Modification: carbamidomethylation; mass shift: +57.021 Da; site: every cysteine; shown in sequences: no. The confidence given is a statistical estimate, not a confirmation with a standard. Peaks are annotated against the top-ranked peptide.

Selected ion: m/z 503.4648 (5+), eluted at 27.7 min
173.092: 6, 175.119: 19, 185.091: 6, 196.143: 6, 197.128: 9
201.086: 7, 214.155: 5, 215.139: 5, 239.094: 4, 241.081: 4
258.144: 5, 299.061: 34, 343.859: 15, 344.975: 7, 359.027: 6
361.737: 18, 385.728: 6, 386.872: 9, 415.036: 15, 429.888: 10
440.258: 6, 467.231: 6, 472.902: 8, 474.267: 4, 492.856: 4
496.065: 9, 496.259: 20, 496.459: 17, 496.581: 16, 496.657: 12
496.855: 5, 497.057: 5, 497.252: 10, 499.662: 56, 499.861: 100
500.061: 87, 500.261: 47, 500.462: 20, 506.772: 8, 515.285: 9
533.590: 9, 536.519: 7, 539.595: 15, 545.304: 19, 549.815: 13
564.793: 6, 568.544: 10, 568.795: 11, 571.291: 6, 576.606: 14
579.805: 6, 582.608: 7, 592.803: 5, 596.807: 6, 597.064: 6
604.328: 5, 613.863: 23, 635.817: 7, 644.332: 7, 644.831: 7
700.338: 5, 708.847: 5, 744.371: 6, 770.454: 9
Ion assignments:
- 175.119: y1
- 515.285: y9++
- 343.859: y9+++
- 579.805: y10++
- 386.872: y10+++
- 644.332: y11++
- 429.888: y11+++
- 708.847: y12++
- 472.902: y12+++
- 744.371: y13++
- 496.581: y13+++
- 539.595: y14+++
- 582.608: y15+++
- 506.772: y9-NH3++
- 571.291: y10-NH3++
- 635.817: y11-NH3++
- 700.338: y12-NH3++
- 440.258: b7-NH3++
- 604.328: b10-H2O++
- 214.155: a2
- 499.662: precursor-H2O^5
- 499.861: precursor-NH3^5
- 500.061: precursor-NH3^5 isotope
- 500.261: precursor-NH3^5 2nd isotope
- 500.462: precursor-NH3^5 3rd isotope
- 644.831: y11++ isotope
ID: QLKRQLEEAEEEAQRANASRR as its M+1 isotope - probable
Elemental formula: C101H174N38O37 | Theoretical neutral mass: 2511.2902 Da | Source protein: Myosin-9 (MYH9, P35579) | Protein's organism: Homo sapiens | Order not fixed by the main ion series: Q1-L6, A13-R20

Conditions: The material is from Homo sapiens. Experimental condition: clinical group: rheumatoid arthritis; material: CD14+ monocytes; method: LC-MS/MS Q Exactive. enzyme=trypsin. Spectra were acquired by HCD fragmentation.